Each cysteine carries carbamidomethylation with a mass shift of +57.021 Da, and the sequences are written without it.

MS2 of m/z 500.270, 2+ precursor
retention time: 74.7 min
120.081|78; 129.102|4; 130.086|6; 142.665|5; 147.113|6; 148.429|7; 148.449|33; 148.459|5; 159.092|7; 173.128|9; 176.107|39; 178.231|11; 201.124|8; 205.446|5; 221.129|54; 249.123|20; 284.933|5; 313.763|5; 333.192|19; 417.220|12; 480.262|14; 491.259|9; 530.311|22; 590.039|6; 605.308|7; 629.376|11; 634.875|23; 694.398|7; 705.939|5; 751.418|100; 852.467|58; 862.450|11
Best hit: FTGTLFWK (prob. 0.99)
Formula: C51H70N10O11
Explained intensity: 63%
Bond coverage: 6 of 7
Protein: Phospholipid-transporting ATPase IC (Atp8b1, Q148W0)
Protein's organism: Mus musculus
Marked peaks:
120.081|78 "F immonium"; 129.102|4 "y1-H2O"; 130.086|6 "y1-NH3"; 142.665|5 "?"; 147.113|6 "y1"; 148.429|7 "?"; 148.449|33 "?"; 148.459|5 "?"; 159.092|7 "W immonium"; 173.128|9 "?"; 176.107|39 "?"; 178.231|11 "?"; 201.124|8 "?"; 205.446|5 "?"; 221.129|54 "a2"; 249.123|20 "b2"; 284.933|5 "?"; 313.763|5 "?"; 333.192|19 "y2"; 417.220|12 "?"; 480.262|14 "y3"; 491.259|9 "p-H2O++"; 530.311|22 "?"; 590.039|6 "?"; 605.308|7 "?"; 629.376|11 "?"; 634.875|23 "?"; 694.398|7 "y5"; 705.939|5 "?"; 751.418|100 "y6"; 852.467|58 "y7"; 862.450|11 "?"

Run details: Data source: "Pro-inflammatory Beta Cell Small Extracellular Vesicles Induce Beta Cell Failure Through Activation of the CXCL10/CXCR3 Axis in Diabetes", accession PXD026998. Species of origin: Mus musculus. Sample details: strain: MIN6; material: small extracellular vesicles from beta cells. Protease: trypsin. Which instrument and fragmentation? Orbitrap Fusion Lumos and HCD.